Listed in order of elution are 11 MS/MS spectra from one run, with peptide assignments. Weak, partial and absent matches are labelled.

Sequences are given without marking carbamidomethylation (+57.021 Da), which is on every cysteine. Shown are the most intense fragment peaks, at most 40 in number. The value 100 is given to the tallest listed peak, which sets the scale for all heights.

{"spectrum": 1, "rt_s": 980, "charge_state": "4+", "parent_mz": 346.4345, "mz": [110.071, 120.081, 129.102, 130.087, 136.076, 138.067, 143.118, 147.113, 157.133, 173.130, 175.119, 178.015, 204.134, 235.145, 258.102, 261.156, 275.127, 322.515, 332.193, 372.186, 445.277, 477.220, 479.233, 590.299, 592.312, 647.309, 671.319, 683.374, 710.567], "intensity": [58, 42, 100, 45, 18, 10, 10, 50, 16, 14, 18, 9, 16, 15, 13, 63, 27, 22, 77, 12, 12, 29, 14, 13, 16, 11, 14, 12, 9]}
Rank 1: HHPSIQPTLE[Dehydrated]GGK, probability 75% / HHPSIQPT[Dehydrated]LEGGK, probability 10% / anything else, probability 15%
From protein: Electron transfer flavoprotein-ubiquinone oxidoreductase, mitochondrial (Etfdh, Q921G7)
Protein's organism: Mus musculus
Peak annotations for the first candidate: y1 at 147.11, y2 at 204.13, y3 at 261.16, y4 at 372.19, y7 at 683.37, b2 at 275.13, b2++ at 138.07, b11++ at 590.30, y1-H2O at 129.10, y1-NH3 at 130.09, H immonium at 110.07

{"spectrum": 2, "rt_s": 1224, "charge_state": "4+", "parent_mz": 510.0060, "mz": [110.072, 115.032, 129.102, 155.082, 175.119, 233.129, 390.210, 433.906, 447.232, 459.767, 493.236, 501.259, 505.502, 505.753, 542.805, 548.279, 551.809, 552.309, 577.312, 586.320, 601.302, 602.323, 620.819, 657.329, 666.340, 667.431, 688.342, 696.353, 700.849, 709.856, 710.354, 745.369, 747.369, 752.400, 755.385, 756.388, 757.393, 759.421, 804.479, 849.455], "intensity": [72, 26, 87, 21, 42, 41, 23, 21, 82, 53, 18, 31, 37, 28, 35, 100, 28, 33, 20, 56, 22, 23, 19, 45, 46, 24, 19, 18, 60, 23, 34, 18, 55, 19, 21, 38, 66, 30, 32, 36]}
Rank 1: RVLGQLHGGPS[Dehydrated]SCSATGTNR, probability 45% / RVLGQLHGGPSS[Dehydrated]CSATGTNR, probability 30% / RVLGQLHGGPSSCS[Dehydrated]ATGTNR, probability 15%
From protein: Protease 1 (P15636)
Protein's organism: Achromobacter lyticus
Peak annotations for the first candidate: y1 at 175.12, y3 at 390.21, y4 at 447.23, y5 at 548.28, b6 at 667.43, b7 at 804.48, b9++ at 459.77, b11++ at 542.81, b12++ at 586.32, b13++ at 666.34, b14++ at 709.86, b15++ at 745.37, y6-H2O at 601.30, y7-H2O at 688.34, b12-H2O++ at 577.31, b13-H2O++ at 657.33, b14-H2O++ at 700.85, p-H2O++++ at 505.50, p-NH3++++ at 505.75, internal GP at 155.08, H immonium at 110.07, b14++ 13C at 710.35

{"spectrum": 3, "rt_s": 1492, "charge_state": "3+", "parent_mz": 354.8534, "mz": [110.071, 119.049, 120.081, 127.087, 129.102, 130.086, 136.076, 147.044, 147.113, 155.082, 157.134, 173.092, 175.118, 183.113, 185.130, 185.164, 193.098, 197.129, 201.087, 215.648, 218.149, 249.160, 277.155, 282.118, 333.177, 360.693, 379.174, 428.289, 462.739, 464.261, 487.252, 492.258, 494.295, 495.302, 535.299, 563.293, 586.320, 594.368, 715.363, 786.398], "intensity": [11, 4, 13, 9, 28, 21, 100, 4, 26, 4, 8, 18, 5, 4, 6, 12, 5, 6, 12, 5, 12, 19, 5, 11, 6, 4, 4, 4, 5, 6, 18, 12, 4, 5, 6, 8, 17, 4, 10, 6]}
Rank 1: YLAEVAT[Dehydrated]GEK, probability 85% / anything else, probability 15%
PTMs: dehydration on T7
Error: -0.9 ppm
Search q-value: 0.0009
From protein: 14-3-3 protein gamma (YWHAG, P61981)
Protein's organism: Homo sapiens
Peak annotations: y1 at 147.11, y3 at 333.18, y5 at 487.25, y6 at 586.32, y7 at 715.36, y8 at 786.40, b2 at 277.16, y1-H2O at 129.10, y1-NH3 at 130.09, a2 at 249.16, internal AT[Dehydrated]-CO at 127.09, internal AT[Dehydrated] at 155.08, internal LA-CO at 157.13, internal AE-CO at 173.09, internal LA at 185.13, internal AE at 201.09, Y immonium at 136.08

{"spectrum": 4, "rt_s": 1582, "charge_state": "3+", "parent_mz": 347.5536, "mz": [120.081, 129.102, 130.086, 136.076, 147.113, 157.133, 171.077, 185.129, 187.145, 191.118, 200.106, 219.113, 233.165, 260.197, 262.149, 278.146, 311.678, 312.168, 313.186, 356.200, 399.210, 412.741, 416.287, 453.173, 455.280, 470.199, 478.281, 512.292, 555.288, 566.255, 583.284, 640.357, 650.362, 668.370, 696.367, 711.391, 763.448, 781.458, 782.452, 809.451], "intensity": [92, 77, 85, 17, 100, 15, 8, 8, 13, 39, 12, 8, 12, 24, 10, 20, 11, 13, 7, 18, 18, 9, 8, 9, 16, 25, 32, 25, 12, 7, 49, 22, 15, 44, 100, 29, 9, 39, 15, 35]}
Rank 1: IT[Dehydrated]SDRLLIK, probability 45% / ITS[Dehydrated]DRLLIK, probability 25% / ITSD[Dehydrated]RLLIK, probability 20% / anything else, probability 10%
Peak annotations for the first candidate: y1 at 147.11, y2 at 260.20, y3++ at 187.15, b5 at 555.29, b5++ at 278.15, b6 at 668.37, b7 at 781.46, y1-H2O at 129.10, y1-NH3 at 130.09, y8-H2O++ at 455.28, b6-H2O at 650.36, b7-H2O at 763.45

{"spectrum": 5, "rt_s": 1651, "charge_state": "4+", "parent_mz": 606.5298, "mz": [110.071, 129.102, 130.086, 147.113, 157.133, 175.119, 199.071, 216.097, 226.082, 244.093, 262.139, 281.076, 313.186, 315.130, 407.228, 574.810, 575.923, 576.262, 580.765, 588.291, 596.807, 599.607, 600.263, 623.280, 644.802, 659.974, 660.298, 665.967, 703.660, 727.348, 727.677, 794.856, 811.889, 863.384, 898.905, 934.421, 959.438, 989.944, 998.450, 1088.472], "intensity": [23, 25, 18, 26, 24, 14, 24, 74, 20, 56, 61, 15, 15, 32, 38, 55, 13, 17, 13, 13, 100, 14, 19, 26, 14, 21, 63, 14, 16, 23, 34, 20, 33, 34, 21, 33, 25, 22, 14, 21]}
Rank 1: NEAIQAAHDSVAQEGQCRVD[Dehydrated]DK, probability 75% / anything else, probability 25%
Peak annotations: y1 at 147.11, y2 at 262.14, y8 at 959.44, y9 at 1088.47, y14++ at 794.86, y15++ at 863.38, y15+++ at 575.92, y16++ at 898.91, y16+++ at 599.61, y17++ at 934.42, y17+++ at 623.28, y18++ at 998.45, y18+++ at 665.97, y19+++ at 703.66, y20+++ at 727.35, b2 at 244.09, b3 at 315.13, y1-H2O at 129.10, y1-NH3 at 130.09, y10-NH3++ at 600.26, y18-NH3++ at 989.94, b2-H2O at 226.08, a2 at 216.10, internal AIQ at 313.19, H immonium at 110.07, y15+++ 13C at 576.26, y20+++ 13C at 727.68

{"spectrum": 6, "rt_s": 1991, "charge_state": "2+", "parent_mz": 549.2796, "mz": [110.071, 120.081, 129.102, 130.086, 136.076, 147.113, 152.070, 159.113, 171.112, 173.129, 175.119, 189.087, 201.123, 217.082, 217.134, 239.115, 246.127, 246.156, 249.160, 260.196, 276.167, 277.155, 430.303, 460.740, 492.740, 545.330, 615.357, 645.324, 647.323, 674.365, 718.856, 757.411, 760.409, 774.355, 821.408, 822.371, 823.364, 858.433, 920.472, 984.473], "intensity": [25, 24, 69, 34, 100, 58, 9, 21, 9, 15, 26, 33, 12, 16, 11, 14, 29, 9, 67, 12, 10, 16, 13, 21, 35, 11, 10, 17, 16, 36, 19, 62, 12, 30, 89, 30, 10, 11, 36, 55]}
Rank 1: IYM[Oxidation]EDGLIK, probability 99%
PTMs: oxidation on M3
Error: -2.5 ppm
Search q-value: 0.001
Peak annotations: y1 at 147.11, y2 at 260.20, y4 at 430.30, y5 at 545.33, y6 at 674.37, y7 at 821.41, y8 at 984.47, y8++ at 492.74, b2 at 277.16, y1-H2O at 129.10, y1-NH3 at 130.09, y7-CH4SO at 757.41, y8-CH4SO at 920.47, y8-CH4SO++ at 460.74, a2 at 249.16, internal GL at 171.11, Y immonium at 136.08

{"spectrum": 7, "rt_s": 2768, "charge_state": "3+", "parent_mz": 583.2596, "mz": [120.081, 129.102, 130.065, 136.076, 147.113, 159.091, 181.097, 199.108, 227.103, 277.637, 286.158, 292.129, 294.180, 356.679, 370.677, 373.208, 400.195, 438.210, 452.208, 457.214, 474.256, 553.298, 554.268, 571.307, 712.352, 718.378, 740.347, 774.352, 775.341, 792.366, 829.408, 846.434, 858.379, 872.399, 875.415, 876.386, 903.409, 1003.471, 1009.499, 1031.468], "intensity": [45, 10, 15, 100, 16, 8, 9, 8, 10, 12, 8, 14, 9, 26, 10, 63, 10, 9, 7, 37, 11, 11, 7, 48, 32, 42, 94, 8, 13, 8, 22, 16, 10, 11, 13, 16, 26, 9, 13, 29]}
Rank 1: LDRDMSGTMGFNEFK, probability 75% / anything else, probability 25%
Peak annotations: y1 at 147.11, y2 at 294.18, y7 at 872.40, b7 at 775.34, b8 at 876.39, y1-H2O at 129.10, b8-H2O at 858.38, F immonium at 120.08

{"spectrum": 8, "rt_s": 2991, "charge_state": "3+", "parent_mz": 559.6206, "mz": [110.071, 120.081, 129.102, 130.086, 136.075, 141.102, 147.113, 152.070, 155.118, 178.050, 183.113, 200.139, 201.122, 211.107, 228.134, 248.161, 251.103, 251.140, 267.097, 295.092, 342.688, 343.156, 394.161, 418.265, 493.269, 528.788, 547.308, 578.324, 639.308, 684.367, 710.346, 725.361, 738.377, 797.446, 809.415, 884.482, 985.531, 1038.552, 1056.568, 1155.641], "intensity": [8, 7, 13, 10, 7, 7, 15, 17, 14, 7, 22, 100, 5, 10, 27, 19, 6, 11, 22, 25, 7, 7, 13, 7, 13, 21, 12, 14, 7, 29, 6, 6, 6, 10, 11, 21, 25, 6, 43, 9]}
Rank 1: no peptide assigned

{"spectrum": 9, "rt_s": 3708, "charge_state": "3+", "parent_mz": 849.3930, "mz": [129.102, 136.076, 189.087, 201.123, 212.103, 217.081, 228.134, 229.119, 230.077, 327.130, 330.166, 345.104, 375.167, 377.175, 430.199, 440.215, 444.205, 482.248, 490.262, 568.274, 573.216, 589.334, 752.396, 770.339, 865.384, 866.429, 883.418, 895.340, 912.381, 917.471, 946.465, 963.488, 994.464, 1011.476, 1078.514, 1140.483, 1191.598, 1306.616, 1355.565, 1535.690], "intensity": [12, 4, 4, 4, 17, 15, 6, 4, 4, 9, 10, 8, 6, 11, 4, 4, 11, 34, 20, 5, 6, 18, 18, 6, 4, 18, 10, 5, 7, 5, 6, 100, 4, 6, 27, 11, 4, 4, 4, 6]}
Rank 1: TDLNPDNLQGGDDLDPNYVLSS[Formyl]R, probability 45% / TDLNPDNLQGGDDLDPNYVLS[Formyl]SR, probability 45%
Peak annotations for the first candidate: y3 at 377.18, y4 at 490.26, y5 at 589.33, y6 at 752.40, y7 at 866.43, y8 at 963.49, y8++ at 482.25, y9 at 1078.51, y10 at 1191.60, y11 at 1306.62, y14 at 1535.69, b2 at 217.08, b3 at 330.17, b4 at 444.21, b7 at 770.34, b8 at 883.42, b9 at 1011.48, b13 at 1355.57, y8-NH3 at 946.47, b9-NH3 at 994.46, a2 at 189.09, internal LS at 201.12, internal NP at 212.10, internal LN at 228.13, internal DL at 229.12, internal DN at 230.08, internal NPD at 327.13, internal GGDD at 345.10, internal PNY at 375.17, internal DLNP at 440.22, internal PDNLQ at 568.27, Y immonium at 136.08

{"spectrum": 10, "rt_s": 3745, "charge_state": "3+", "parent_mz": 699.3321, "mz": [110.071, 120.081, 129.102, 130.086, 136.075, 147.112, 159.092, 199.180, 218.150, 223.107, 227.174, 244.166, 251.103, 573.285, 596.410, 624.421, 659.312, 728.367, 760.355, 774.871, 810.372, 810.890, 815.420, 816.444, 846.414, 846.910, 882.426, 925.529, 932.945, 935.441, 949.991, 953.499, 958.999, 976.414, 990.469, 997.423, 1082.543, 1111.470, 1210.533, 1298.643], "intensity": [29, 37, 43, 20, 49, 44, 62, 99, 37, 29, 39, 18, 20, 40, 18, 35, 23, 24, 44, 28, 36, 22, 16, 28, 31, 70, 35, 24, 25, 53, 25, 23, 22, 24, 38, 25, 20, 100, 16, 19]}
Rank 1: TTEQLIEAVNN[Ammonia-loss]GDFEAYAK, probability 25% / TTEQLIEAVN[Ammonia-loss]NGDFEAYAK, probability 10% / anything else, probability 65%
Peak annotations for the first candidate: y1 at 147.11, y2 at 218.15, y6 at 728.37, y9 at 997.42, y10 at 1111.47, y11 at 1210.53, b5 at 573.29, b7 at 815.42, y1-H2O at 129.10, y1-NH3 at 130.09, y15-NH3++ at 810.37, b10-NH3 at 1082.54, F immonium at 120.08, Y immonium at 136.08

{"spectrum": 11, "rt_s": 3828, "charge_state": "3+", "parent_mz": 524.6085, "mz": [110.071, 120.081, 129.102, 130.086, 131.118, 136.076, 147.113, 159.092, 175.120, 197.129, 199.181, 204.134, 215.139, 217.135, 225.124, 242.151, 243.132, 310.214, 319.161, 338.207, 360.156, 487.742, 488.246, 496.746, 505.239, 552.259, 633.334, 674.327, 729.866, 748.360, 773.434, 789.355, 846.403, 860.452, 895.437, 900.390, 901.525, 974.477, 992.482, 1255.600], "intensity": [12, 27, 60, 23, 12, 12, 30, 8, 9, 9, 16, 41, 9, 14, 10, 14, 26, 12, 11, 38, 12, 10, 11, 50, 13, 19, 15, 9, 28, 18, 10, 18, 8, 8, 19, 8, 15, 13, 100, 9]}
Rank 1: LQ[Ammonia-loss]LLEPFDKWDGK, probability 35% / anything else, probability 65%
Peak annotations: y1 at 147.11, y2 at 204.13, y3 at 319.16, y4 at 505.24, y5 at 633.33, y6 at 748.36, y7 at 895.44, y8 at 992.48, y8++ at 496.75, y12++ at 729.87, b2 at 225.12, b3 at 338.21, y1-H2O at 129.10, y1-NH3 at 130.09, y8-H2O at 974.48, y8-H2O++ at 487.74, y9-H2O++ at 552.26, a2 at 197.13, a3 at 310.21, internal LE-CO at 215.14, internal LE at 243.13, internal PFD at 360.16, internal PFDK at 488.25, internal PFDKW at 674.33, internal PFDKWD at 789.36, F immonium at 120.08, W immonium at 159.09

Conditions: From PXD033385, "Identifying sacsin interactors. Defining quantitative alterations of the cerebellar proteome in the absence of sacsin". Species in the dataset: Homo sapiens and Mus musculus. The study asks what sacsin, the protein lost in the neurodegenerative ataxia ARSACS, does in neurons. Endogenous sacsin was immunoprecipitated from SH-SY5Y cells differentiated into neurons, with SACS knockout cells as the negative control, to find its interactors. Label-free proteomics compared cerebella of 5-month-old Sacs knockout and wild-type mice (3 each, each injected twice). Mouse cerebellum lysed in 8 M urea, in-solution trypsin digestion, label-free nLC-ESI-MS/MS on Orbitrap Exploris 480; sacsin immunoprecipitation eluates from differentiated SH-SY5Y cells analysed on Q Exactive HF. Experimental condition: strain: C57BL/6; material: cerebellum; genotype: Sacs knockout; extract: whole tissue lysate (8 M urea); method: Orbitrap Exploris 480. For digestion, trypsin was used. Peptides were fragmented with HCD.